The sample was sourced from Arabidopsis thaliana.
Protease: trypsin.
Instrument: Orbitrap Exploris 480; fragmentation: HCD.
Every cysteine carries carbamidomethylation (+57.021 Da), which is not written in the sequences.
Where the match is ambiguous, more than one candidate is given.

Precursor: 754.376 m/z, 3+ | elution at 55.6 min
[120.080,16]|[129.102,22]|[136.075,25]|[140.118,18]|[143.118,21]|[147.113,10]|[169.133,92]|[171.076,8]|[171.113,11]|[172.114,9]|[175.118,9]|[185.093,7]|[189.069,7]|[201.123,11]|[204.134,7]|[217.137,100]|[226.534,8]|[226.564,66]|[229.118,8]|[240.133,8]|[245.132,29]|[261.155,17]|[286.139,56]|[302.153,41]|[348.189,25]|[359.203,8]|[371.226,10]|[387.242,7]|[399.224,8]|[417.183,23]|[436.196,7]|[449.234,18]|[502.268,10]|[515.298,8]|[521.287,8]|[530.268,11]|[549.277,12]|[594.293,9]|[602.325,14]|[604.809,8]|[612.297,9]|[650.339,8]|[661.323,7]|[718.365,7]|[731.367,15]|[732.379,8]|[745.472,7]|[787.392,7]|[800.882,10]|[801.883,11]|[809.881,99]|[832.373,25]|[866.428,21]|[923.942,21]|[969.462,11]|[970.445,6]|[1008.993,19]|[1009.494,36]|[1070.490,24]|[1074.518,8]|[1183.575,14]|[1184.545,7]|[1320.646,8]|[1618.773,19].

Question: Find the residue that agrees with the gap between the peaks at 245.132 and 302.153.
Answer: For a gap of 57.021, the match is glycine (G), with residue mass 57.021.

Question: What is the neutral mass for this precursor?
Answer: 2260.106 Da, from (m/z − 1.00728) × 3.

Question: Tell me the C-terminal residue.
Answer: K, that is, lysine.

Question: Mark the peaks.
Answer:
129.102 → y1-H2O
136.075 → Y immonium
143.118 → internal GL-CO
147.113 → y1
171.113 → internal GL
185.093 → internal PS
189.069 → internal MG
201.123 → internal LD-CO
204.134 → y2
217.137 → a2
229.118 → internal LD
245.132 → b2
261.155 → y3
286.139 → internal GLD
302.153 → b3
348.189 → y4
399.224 → internal GLDL
417.183 → internal MGLD
436.196 → internal PSGGH
449.234 → y5
502.268 → a5
530.268 → b5
549.277 → internal PSGGHL
594.293 → y6-H2O
612.297 → y6
800.882 → y16-H2O^2+
809.881 → y16^2+
832.373 → y8
866.428 → y17^2+
923.942 → y18^2+
1008.993 → y20^2+
1009.494 → y20^2+ isotope
1070.490 → y10
1074.518 → y21^2+
1183.575 → y11
1320.646 → y12
1618.773 → y16

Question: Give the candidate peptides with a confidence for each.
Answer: IMGLDLPSGGHLTHGYYTSGGK (fairly high, 95%)

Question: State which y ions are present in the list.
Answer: y1, y2, y3, y4, y5, y6, y8, y10, y11, y12, y16, y17, y18, y20 and y21.

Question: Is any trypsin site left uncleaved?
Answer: Missed sites: 0.

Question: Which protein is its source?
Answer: Serine hydroxymethyltransferase 4 (SHM4, O23254), residues 124 to 145 (not unique: other genes encoding it, 4).

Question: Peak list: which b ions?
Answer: b2, b3 and b5.